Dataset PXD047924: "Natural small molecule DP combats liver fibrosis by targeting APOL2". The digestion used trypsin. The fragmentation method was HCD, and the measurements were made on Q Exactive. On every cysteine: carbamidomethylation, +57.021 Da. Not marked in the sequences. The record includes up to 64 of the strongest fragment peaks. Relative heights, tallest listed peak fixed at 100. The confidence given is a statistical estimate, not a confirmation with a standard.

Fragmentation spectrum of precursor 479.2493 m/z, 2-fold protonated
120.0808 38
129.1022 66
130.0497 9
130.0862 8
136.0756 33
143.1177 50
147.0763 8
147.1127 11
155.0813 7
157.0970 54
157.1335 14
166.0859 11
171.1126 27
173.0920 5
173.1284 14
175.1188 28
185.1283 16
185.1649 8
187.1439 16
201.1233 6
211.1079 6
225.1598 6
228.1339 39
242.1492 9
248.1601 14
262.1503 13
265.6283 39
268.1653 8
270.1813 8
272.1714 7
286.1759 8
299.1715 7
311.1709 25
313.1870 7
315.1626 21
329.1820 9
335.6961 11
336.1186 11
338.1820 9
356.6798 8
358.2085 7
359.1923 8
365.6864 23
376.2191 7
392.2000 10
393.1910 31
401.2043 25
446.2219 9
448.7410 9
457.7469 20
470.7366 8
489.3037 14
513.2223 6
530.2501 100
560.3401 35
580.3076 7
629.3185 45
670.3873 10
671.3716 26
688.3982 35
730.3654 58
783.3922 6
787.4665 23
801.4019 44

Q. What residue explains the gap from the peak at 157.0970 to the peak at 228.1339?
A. That is a gap of 71.0369, so it matches alanine (A) (residue mass 71.0371).

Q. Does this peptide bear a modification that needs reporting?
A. Yes - carbamylation on the N-terminus.

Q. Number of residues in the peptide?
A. It contains 8 residues.

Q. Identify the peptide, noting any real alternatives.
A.
* [Carbamyl]-LATVHMSR (prob. 0.90)

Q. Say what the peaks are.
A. y1 = 175.1188; y2 = 262.1503; y3 = 393.1910; y4 = 530.2501; y4^2 = 265.6283; y5 = 629.3185; y5^2 = 315.1626; y6 = 730.3654; y6^2 = 365.6864; y7 = 801.4019; y7^2 = 401.2043; b1 = 157.0970; b2 = 228.1339; b3 = 329.1820; y4-17 = 513.2223; y6-18^2 = 356.6798; b3-18 = 311.1709; a1 = 129.1022; p-17^2 = 470.7366; internal AT-18 = 155.0813; internal AT = 173.0920; internal TV-28 = 173.1284; internal TV = 201.1233; internal TVH = 338.1820

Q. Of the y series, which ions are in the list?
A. y1, y2, y3, y4, y5, y6 and y7.

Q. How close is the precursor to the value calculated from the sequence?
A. Computed m/z 479.2504, giving -2.2 ppm error.

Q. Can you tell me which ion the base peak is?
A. At m/z 530.2501 the ion is y4, which denotes the last 4 residues (HMSR), charge 1+.